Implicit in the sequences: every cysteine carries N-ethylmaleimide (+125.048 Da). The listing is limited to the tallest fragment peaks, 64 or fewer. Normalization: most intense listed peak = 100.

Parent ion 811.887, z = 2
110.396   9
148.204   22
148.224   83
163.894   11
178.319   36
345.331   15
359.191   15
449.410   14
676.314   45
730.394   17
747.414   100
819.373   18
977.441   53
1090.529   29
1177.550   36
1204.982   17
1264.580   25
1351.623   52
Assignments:
819.373  y7
977.441  y9
1090.529  y10
1177.550  y11
1264.580  y12
1351.623  y13
676.314  y13++
359.191  b4
Candidates:
#1 SAISSSISAHESTMSK [90%]
Share of listed intensity explained: 46% | Precursor neutral mass: 1621.759 Da

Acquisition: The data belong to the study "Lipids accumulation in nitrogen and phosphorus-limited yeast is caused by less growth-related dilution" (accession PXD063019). The study covers Yarrowia lipolytica and Rhodotorula toruloides. Sample conditions: strain: IFO0880; material: cells; method: label-free data-dependent acquisition, Orbitrap Fusion Lumos. Digestion enzyme: trypsin. The experiment used HCD for fragmentation.